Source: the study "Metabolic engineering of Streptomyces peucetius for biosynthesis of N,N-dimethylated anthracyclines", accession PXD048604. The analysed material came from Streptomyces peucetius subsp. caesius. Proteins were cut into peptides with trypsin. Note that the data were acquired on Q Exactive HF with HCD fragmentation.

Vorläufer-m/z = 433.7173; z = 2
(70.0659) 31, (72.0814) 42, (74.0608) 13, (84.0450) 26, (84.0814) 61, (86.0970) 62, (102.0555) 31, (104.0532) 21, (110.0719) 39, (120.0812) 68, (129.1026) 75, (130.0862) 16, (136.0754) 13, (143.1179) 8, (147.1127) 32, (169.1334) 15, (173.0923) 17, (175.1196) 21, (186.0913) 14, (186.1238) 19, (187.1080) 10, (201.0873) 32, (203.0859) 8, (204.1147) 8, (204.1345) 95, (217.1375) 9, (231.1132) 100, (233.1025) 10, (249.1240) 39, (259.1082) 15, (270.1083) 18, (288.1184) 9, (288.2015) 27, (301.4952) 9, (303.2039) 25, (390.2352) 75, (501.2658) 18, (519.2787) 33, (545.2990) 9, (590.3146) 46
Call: EFAESVGK (0.99)
Theoretical neutral mass: 865.4181 Da
Cleavages seen: 6 of 7
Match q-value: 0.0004
Measured neutral mass: 865.420 Da
Stretches of unproven order: E1-F2
Peak identities:
72.0814  immonium V
84.0450  immonium E-H2O
84.0814  immonium K-NH3
102.0555  a1
120.0812  immonium F
129.1026  y1-H2O
130.0862  y1-NH3
147.1127  y1
173.0923  int(AE-CO)
186.1238  y2-H2O
187.1080  y2-NH3
201.0873  int(AE)
204.1345  y2
249.1240  a2
259.1082  b2-H2O
270.1083  int(AES-H2O)
288.1184  int(AES)
303.2039  y3
390.2352  y4
501.2658  y5-H2O
519.2787  y5
590.3146  y6